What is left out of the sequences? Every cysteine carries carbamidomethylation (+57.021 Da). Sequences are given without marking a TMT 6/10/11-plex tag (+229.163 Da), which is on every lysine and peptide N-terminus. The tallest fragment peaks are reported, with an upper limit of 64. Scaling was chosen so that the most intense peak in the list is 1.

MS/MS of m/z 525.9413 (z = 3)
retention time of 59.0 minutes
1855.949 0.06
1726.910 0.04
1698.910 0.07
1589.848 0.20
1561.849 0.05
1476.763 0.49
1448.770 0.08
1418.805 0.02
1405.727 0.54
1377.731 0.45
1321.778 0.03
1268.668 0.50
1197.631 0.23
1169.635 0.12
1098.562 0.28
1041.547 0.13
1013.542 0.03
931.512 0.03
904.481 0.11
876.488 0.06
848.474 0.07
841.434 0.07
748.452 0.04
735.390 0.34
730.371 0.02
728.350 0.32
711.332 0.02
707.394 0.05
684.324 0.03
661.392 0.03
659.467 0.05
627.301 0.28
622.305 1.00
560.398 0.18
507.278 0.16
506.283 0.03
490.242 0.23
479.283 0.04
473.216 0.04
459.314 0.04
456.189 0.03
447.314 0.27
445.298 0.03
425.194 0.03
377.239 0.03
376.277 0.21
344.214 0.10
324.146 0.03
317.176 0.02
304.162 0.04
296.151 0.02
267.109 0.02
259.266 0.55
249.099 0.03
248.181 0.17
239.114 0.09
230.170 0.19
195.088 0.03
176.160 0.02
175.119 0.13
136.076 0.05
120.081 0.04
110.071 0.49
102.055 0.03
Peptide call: NYDLITHWER, probability 99%
PTMs: only the fixed ones | Calculated mass: 1574.8044 Da | Bonds covered: 9 of 9 | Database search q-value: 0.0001 | Protein: Probable superoxide dismutase [Fe] (sodF, O35023) | Residues: 131-140 | Species: Bacillus subtilis | Neutral mass: 1574.802 Da
Fragment assignments: 175.12: y1 | 304.16: y2 | 490.24: y3 | 627.30: y4 | 728.35: y5 | 841.43: y6 | 344.21: b1 | 507.28: b2 | 622.31: b3 | 735.39: b4 | 848.47: b5 | 473.22: y3-NH3 | 931.51: b6-H2O | 479.28: a2 | 707.39: a4 | 425.19: internal-THW | 102.06: Imm-E | 110.07: Imm-H | 136.08: Imm-Y | 230.17: whole tag

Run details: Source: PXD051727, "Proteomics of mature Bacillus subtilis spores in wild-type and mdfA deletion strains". The sample originates from Bacillus subtilis PY79. The sample: strain: PY79; material: mature spores; extract: high pH reversed-phase peptide fraction; fraction: 6. Digest: trypsin. MS/MS acquired on Orbitrap Fusion.